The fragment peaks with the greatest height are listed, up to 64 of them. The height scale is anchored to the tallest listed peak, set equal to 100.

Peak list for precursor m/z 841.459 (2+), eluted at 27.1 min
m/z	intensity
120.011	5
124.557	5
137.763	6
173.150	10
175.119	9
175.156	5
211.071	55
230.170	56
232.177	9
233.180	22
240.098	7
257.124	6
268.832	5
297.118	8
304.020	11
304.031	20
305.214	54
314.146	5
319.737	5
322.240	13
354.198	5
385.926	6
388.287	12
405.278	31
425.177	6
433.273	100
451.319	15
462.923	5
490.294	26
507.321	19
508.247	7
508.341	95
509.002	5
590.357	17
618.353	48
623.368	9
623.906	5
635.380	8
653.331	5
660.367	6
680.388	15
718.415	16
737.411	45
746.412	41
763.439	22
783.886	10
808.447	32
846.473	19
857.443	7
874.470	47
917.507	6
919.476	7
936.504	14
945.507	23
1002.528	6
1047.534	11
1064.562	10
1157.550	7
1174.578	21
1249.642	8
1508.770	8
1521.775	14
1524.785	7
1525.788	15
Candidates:
* [TMTpro]-QGQQQAGGDGK[TMTpro] (0.99)
Chemical formula: C57[13C]14H118N18[15N]4O24; Share of listed intensity explained: 64%; Bonds covered: 10 of 10; Protein's organism: Rattus norvegicus; Measured neutral mass: 1680.903 Da; Stretches of unproven order: none
Fragment matches:
y1 451.319
y2 508.341
y3 623.368
y4 680.388
y5 737.411
y6 808.447
y7 936.504
y8 1064.562
y10 1249.642
b1 433.273
b2 490.294
b3 618.353
b4 746.412
b5 874.470
b6 945.507
b7 1002.528
b9 1174.578
y7-NH3 919.476
y8-NH3 1047.534
b5-NH3 857.443
b9-NH3 1157.550
a1 405.278
a3 590.357
a4 718.415
a5 846.473
a6 917.507
internal-QQ 257.124
internal-GQQ 314.146
tag ion 305.214

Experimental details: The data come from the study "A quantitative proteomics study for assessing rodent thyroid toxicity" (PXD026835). The sample is from Rattus norvegicus. The sample: strain: Wistar (RjHan:WI), male; material: liver; fraction: 2. Enzyme used for proteolysis: trypsin. Fragmentation was carried out by HCD, with Q Exactive HF as the instrument.